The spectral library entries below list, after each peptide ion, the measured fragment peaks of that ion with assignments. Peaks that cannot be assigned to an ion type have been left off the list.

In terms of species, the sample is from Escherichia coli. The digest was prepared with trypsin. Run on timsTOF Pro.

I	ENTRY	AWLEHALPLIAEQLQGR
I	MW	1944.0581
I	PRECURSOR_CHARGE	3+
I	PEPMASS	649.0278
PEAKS
801.415 = 100 y7+
821.424 = 66 b7+
473.279 = 61 y4+
708.338 = 60 b6+
601.331 = 37 y5+
730.382 = 34 y6+
918.474 = 34 b8+
1752.919 = 33 b16-H2O+
1031.558 = 22 b9+
914.495 = 16 y8+
Confidence: almost certain, 99%

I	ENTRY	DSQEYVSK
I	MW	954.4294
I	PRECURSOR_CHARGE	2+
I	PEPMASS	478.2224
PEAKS
625.315 = 100 y5+
736.345 = 94 y6-NH3+
496.273 = 80 y4+
421.171 = 59 internal QEY
753.370 = 54 y6+
333.214 = 37 y3+
607.302 = 28 y5-H2O+
234.144 = 21 y2+
368.188 = 20 y6-H2O++
313.117 = 17 b3-H2O+
331.128 = 15 b3+
293.113 = 14 internal EY
265.118 = 12 internal EY-CO
460.167 = 12 b4+
216.138 = 11 y2-H2O+
823.399 = 6 y7-NH3+
Confidence: almost certain, 99%

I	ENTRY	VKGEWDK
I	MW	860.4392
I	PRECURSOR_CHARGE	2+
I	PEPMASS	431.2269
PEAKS
634.277 = 100 y5+
448.218 = 28 y3+
762.371 = 19 y6+
262.142 = 15 y2+
745.345 = 12 y6-NH3+
501.242 = 11 internal KGEW
617.269 = 9 y5-NH3+
559.247 = 7 y4-H2O+
315.164 = 6 internal KGE
577.261 = 6 y4+
302.110 = 5 internal WD
Confidence: almost certain, 98%